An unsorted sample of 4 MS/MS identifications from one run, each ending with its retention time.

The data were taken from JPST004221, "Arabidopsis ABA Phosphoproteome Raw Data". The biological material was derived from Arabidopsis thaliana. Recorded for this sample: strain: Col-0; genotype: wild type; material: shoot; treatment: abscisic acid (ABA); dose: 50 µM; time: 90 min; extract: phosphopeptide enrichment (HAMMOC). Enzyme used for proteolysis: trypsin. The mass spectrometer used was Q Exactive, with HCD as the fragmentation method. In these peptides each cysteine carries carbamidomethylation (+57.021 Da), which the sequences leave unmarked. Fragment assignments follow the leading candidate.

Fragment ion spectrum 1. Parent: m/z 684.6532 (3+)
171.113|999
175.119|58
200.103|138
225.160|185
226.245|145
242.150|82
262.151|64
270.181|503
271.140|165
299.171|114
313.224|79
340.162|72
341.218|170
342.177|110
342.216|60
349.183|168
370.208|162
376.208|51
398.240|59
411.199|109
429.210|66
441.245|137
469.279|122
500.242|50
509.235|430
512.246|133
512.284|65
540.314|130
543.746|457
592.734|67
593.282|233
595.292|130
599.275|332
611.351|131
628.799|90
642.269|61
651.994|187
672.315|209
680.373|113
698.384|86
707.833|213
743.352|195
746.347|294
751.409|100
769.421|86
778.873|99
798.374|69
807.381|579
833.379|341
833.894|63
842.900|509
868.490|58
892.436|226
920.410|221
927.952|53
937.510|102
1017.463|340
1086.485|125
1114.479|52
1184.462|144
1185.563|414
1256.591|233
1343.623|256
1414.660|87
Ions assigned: 171.113 b2, 807.381 y17-H3PO4 2+, 842.900 y18-H3PO4 2+, 270.181 b3, 543.746 y10-H3PO4 2+, 509.235 y9 2+, 1185.563 y11-H3PO4, 833.379 y7, 1017.463 y9, 599.275 y5, 746.347 y6, 1343.623 y13-H3PO4, 1256.591 y12-H3PO4, 593.282 y11-H3PO4 2+, 892.436 y19-H3PO4 2+, 920.410 y8, 707.833 y14-H3PO4 2+, 672.315 y13-H3PO4 2+, 743.352 y15-H3PO4 2+, 651.994 parent-H3PO4 3+, 341.218 b4, 349.183 y3, 271.140 AGAA internal, 1184.462 y10, 200.103 AGA internal, 512.246 y4, 611.351 b8, 540.314 b7, 1086.485 y10-H3PO4, 469.279 b6, 299.171 AVAG internal, 680.373 b9-H2O, 937.510 b12-H3PO4, 751.409 b10-H2O, 778.873 y16-H3PO4 2+, 628.799 y12-H3PO4 2+, 1414.660 y14-H3PO4, 698.384 b9, 769.421 b10, 242.150 AVA internal, 313.224 a4, 592.734 y10 2+, 262.151 y2, 642.269 y11 2+, 398.240 b5, 868.490 b11, 175.119 y1, 927.952 y20-H3PO4 2+
First choice: VAVAGAAASAVS[+79.9663]PSSFSYSSR - high, 99%
Recorded at 80.9 min

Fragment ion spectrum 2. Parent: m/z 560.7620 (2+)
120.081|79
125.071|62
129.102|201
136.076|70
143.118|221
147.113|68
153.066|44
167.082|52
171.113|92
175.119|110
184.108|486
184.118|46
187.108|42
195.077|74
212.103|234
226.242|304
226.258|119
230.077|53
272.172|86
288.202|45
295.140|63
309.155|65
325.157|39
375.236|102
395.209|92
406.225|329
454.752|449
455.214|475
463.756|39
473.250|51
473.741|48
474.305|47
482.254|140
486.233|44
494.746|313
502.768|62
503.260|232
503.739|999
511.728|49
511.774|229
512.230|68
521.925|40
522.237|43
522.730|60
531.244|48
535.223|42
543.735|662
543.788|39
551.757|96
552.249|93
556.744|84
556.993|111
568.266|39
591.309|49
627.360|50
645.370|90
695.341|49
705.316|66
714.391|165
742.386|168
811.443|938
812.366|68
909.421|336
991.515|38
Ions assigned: 503.739 y9 2+, 811.443 y8-H3PO4, 184.108 a2, 455.214 y8 2+, 454.752 y9-H3PO4 2+, 909.421 y8, 406.225 y8-H3PO4 2+, 212.103 b2, 511.774 parent-H3PO4 2+, 714.391 y7-H3PO4, 175.119 y1, 375.236 y3, 551.757 parent-H2O 2+, 552.249 parent-NH3 2+, 645.370 y6, 195.077 b2-NH3, 812.366 y7, 309.155 b3, 627.360 y6-H2O, 474.305 y4, 288.202 y2, 187.108 VS internal
First choice: NPPS[+79.9663]GNVSLR - high, 99%
Recorded at 35.3 min

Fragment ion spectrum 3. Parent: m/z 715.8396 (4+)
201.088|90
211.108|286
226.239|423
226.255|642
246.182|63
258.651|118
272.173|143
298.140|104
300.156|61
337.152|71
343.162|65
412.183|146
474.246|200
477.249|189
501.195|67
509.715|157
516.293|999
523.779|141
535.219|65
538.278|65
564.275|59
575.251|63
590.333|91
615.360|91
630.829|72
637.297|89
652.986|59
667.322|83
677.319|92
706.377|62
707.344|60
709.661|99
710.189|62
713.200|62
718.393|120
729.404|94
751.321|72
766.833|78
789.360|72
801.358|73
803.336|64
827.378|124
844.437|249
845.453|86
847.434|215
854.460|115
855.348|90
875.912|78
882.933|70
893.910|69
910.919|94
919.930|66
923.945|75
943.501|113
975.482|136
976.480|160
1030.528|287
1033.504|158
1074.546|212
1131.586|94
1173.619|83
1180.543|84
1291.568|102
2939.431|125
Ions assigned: 847.434 y7, 1074.546 b10, 477.249 y4, 976.480 y8, 1033.504 y9, 975.482 b9, 718.393 y6, 590.333 y5, 1180.543 y10, 1173.619 b11, 751.321 y13 2+, 630.829 b12 2+, 893.910 y16 2+, 246.182 y2
First choice: LGFDEGKDIVVSVM[+15.9949]SSM[+15.9949]GEEQICAVK - high, 99%
Recorded at 95.6 min

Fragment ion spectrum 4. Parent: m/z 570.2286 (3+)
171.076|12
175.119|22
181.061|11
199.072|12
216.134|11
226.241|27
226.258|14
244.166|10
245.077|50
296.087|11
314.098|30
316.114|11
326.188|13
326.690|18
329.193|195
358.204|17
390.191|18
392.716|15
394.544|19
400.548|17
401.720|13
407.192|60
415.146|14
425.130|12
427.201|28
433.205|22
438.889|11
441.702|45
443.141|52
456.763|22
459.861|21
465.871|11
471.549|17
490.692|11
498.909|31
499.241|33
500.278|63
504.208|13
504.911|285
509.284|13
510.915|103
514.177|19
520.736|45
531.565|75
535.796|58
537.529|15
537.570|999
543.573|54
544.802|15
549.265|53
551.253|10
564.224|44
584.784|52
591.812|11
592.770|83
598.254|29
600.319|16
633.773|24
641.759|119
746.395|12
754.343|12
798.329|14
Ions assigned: 537.570 parent-H3PO4 3+, 329.193 y3, 641.759 b11-H3PO4 2+, 407.192 y6 2+, 549.265 y9-H3PO4 2+, 443.141 b4, 584.784 y10-H3PO4 2+, 245.077 DE internal, 441.702 y7-H3PO4 2+, 564.224 parent-H2O 3+, 314.098 b3, 598.254 y9 2+, 633.773 y10 2+, 175.119 y1, 514.177 b5, 358.204 y6-H3PO4 2+, 415.146 a4, 798.329 b8-H3PO4, 504.208 y12 3+, 425.130 b4-H2O, 199.072 b2, 171.076 a2, 216.134 SK internal, 296.087 b3-H2O, 181.061 b2-H2O, 490.692 y7 2+, 316.114 DEA internal, 551.253 b10-H3PO4 2+
First choice: [-17.0265]-QSDEASKS[+79.9663]FRT[+79.9663]PGR - fairly high, 90% or [-17.0265]-QSDEAS[+79.9663]KSFRT[+79.9663]PGR - very low, 5%
The doubt is over which residue is modified.
Recorded at 32.3 min